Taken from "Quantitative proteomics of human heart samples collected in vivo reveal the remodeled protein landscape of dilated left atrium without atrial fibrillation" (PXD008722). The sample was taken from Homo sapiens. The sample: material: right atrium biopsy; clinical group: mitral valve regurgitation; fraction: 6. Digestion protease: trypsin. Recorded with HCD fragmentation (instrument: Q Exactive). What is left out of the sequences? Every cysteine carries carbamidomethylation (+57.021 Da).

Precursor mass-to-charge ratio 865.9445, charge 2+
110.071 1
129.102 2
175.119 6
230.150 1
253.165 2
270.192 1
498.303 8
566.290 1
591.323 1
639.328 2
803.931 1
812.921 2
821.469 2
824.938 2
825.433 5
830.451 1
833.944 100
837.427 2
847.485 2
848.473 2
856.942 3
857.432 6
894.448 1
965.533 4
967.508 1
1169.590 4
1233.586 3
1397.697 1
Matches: {"IRIDAMHGVM[Oxidation]GPYVR": "90%"}
Mass error: -0.7 ppm | Bonds covered: 4 of 14 | Precursor neutral mass: 1729.874 Da
Fragment ions: [(175.119, "y1"), (591.323, "y5"), (1233.586, "y11"), (270.192, "b2"), (498.303, "b4"), (830.451, "y8-CH4SO"), (967.508, "y9-CH4SO"), (1169.590, "y11-CH4SO"), (1397.697, "y13-CH4SO"), (253.165, "b2-NH3"), (833.944, "precursor-CH4SO^2"), (856.942, "precursor-H2O^2"), (857.432, "precursor-NH3^2"), (110.071, "imm H")]